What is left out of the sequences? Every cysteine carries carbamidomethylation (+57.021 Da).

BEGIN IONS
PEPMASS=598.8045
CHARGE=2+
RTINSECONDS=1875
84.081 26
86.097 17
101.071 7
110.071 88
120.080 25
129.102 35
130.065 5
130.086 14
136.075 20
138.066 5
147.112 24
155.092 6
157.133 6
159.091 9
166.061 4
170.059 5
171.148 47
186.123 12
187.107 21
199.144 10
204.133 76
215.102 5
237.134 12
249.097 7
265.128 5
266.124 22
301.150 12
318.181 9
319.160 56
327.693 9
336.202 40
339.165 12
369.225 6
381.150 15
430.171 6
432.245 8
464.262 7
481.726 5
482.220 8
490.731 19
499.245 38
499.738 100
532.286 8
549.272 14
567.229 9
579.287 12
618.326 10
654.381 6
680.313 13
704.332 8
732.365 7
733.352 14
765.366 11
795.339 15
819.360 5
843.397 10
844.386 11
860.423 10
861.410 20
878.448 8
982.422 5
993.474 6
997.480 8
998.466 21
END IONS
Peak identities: 84.081 (immonium K-NH3), 86.097 (immonium L/I), 101.071 (immonium Q), 110.071 (immonium H), 129.102 (y1-H2O), 130.086 (y1-NH3), 147.112 (y1), 159.091 (immonium W), 171.148 (a2), 186.123 (y2-H2O), 187.107 (y2-NH3), 199.144 (b2), 204.133 (y2), 237.134 (internal VH), 266.124 (internal HQ), 301.150 (y5-NH3^2), 319.160 (y3), 336.202 (b3), 381.150 (internal HQD), 430.171 (internal QDW), 432.245 (y4), 464.262 (b4), 490.731 (y8-H2O^2), 499.738 (y8^2), 549.272 (y9^2), 567.229 (internal HQDW), 579.287 (b5), 618.326 (y5), 733.352 (y6), 765.366 (b6), 843.397 (y7-H2O), 844.386 (y7-NH3), 861.410 (y7), 878.448 (b7), 993.474 (b8), 998.466 (y8)
Interpretation: VVHQDWLN(deam)GK [99%]
Intensity explained: 76% | From protein: Immunoglobulin heavy constant gamma 2 (IGHG2, P01859) | Species: Homo sapiens | Residues whose order the peaks leave open: none

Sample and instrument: The sample material stems from Homo sapiens. Sample details: material: serum antibodies; clinical group: pemphigus; extract: desmoglein affinity column unbound fraction; method: LC-MS/MS, Q Exactive Plus. Peptide fragmentation: HCD.